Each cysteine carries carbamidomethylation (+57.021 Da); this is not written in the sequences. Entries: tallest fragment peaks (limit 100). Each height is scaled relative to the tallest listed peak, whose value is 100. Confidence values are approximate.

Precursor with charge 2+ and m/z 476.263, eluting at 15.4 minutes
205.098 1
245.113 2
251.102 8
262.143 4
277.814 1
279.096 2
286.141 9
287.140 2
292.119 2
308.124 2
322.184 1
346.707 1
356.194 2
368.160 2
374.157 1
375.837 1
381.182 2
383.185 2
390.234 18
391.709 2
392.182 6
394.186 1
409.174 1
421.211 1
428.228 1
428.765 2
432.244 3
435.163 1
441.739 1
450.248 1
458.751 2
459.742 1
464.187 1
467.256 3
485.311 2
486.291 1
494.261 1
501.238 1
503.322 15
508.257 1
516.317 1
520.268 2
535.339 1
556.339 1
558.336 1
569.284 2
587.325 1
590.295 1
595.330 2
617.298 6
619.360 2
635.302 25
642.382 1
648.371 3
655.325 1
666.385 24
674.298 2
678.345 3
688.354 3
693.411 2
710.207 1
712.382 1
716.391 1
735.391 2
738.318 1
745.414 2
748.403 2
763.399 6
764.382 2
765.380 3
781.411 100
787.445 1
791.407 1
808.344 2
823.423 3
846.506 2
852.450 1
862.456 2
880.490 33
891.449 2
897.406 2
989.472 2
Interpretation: AVDYLKDK
Est. probability: 99%
Elemental formula: C43H70N10O14
Monoisotopic mass: 950.5073 Da
Bond coverage: 6 of 7
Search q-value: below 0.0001
From protein: Translation initiation factor IF-2 (infB, A5FJF9)
Position in protein: 23-30
Order not fixed by the main ion series: D7-K8
Identified fragments:
| m/z | ion |
|---|---|
| 781.41 | y_6 |
| 880.49 | y_7 |
| 666.39 | y_5 |
| 390.23 | y_3 |
| 503.32 | y_4 |
| 286.14 | b_3 |
| 763.40 | y_6-H2O |
| 392.18 | int DYL |
| 262.14 | y_2 |
| 467.26 | parent-H2O++ |
| 648.37 | y_5-H2O |
| 485.31 | y_4-H2O |
| 764.38 | y_6-NH3 |
| 245.11 | y_2-NH3 |
| 486.29 | y_4-NH3 |

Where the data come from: Sampled organism(s): Flavobacterium johnsoniae. The proteins underwent trypsin digestion. The instrument in this experiment was timsTOF Pro.